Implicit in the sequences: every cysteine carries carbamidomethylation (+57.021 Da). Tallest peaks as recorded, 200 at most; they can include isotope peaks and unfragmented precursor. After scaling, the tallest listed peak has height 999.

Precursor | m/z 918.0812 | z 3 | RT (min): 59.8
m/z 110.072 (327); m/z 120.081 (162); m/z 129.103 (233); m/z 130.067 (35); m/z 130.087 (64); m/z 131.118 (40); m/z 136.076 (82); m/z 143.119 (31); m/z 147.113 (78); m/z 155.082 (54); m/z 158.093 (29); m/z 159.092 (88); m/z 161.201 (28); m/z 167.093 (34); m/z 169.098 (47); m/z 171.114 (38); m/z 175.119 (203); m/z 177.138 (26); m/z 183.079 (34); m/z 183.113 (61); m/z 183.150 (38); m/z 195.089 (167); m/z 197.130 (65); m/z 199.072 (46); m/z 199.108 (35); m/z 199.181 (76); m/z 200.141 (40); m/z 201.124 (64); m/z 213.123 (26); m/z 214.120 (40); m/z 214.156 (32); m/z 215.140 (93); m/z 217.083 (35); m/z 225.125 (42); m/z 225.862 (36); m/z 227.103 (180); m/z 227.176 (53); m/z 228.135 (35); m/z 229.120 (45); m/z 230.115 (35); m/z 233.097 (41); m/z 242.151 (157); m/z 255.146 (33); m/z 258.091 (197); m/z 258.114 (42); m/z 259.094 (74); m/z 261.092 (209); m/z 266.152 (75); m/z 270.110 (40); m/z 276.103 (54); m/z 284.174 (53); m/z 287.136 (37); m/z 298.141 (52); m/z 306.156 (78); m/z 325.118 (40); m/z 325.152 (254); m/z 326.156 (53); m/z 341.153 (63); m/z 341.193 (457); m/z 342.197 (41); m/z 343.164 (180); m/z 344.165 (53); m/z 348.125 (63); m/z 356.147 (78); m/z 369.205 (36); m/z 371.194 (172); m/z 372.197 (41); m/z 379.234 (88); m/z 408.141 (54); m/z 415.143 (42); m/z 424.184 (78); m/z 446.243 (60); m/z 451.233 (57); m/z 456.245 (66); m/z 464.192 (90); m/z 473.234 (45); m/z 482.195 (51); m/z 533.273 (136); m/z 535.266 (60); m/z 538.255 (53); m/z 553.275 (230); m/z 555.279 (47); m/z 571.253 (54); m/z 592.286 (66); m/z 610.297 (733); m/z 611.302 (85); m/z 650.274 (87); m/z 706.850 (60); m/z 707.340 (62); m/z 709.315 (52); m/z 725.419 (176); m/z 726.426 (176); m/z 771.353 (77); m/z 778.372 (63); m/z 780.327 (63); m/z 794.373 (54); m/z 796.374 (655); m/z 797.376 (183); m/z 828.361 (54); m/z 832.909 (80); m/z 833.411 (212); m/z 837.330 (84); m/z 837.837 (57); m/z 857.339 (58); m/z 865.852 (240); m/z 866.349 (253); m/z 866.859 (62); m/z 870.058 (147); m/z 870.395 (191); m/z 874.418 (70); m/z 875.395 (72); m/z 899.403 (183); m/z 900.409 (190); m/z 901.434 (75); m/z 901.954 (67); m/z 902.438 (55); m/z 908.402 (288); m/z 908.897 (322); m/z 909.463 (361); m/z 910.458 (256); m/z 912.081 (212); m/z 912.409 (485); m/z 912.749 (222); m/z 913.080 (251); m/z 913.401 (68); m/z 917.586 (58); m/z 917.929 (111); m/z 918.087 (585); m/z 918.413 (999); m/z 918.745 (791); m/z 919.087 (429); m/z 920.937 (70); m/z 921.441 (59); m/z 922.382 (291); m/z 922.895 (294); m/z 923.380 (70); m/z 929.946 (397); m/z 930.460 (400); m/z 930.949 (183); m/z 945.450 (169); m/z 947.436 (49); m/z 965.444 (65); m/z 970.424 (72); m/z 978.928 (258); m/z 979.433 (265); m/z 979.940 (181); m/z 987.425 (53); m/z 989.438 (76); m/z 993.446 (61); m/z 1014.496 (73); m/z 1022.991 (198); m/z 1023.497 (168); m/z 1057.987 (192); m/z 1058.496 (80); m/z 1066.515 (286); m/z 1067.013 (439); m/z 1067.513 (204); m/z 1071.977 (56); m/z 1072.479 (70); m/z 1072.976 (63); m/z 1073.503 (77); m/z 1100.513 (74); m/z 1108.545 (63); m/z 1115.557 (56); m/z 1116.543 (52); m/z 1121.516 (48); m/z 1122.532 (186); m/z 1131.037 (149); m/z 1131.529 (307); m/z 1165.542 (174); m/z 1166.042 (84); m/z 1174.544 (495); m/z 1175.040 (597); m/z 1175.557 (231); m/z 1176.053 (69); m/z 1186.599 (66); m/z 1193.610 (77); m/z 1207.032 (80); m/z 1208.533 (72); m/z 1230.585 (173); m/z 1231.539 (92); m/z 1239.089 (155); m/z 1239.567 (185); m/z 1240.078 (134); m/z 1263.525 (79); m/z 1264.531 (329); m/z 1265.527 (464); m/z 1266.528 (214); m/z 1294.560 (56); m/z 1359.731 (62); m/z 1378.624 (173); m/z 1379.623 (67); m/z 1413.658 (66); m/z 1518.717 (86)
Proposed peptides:
1. GSMESESWGHRGEENGLLWGPDGHK: firm
Mods: none
Elemental formula: C117H170N36O40S
Error: +4.4 ppm
Intensity explained: 50%
Backbone bonds with an ion: 19 of 24
Protein match: KN motif and ankyrin repeat domain-containing protein 4 (KANK4, Q5T7N3)
Residues: 438-462
Protein's organism: Homo sapiens
Order not fixed by the main ion series: G1-S2, R11-E14, P21-D22
Peak identities:
110.072,Imm-H
129.103,y1-18
130.087,y1-17
143.119,internal GL-28
147.113,y1
155.082,internal GP
159.092,Imm-W
167.093,internal GH-28
171.114,internal GL
195.089,internal GH
199.072,internal ES-18
199.181,internal LL-28
217.083,internal ES
227.176,internal LL
233.097,internal ME-28
258.091,b3-18
259.094,internal EE
261.092,internal ME
270.110,internal GPD
276.103,b3
284.174,y2
341.193,y3
342.197,y3 M+1
348.125,internal SME
535.266,y5-18
553.275,y5
592.286,y6-18
610.297,y6
611.302,y6 M+1
778.372,y7-18
780.327,b14^2+
796.374,y7
797.376,y7 M+1
832.909,y15^2+
837.330,b15^2+
837.837,b15^2+ M+1
857.339,b16-17^2+
865.852,b16^2+
866.349,b16^2+ M+1
870.058,y23^3+
870.395,y23^3+ M+1
901.434,y16^2+
909.463,y8
910.458,y8 M+1
912.081,prec-18^3+
912.409,prec-17^3+
912.749,prec-17^3+ M+1
913.080,prec-17^3+ M+2
913.401,b17-18^2+
920.937,y17-18^2+
921.441,y17-18^2+ M+1
922.382,b17^2+
929.946,y17^2+
970.424,b18-17^2+
978.928,b18^2+
979.433,b18^2+ M+1
979.940,b18^2+ M+2
1014.496,y18-17^2+
1022.991,y18^2+
1023.497,y18^2+ M+1
1057.987,y19-17^2+
1058.496,y19-17^2+ M+1
1066.515,y19^2+
1067.013,y19^2+ M+1
1067.513,y19^2+ M+2
1071.977,b19^2+
1072.479,b19^2+ M+1
1072.976,b19^2+ M+2
1122.532,y20-17^2+
1131.037,y20^2+
1131.529,y20^2+ M+1
1165.542,y21-18^2+
1166.042,y21-18^2+ M+1
1174.544,y21^2+
1175.040,y21^2+ M+1
1193.610,y11
1239.089,y22^2+
1294.560,b24-18^2+

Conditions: Organism(s): Homo sapiens. Peptides were fragmented with HCD.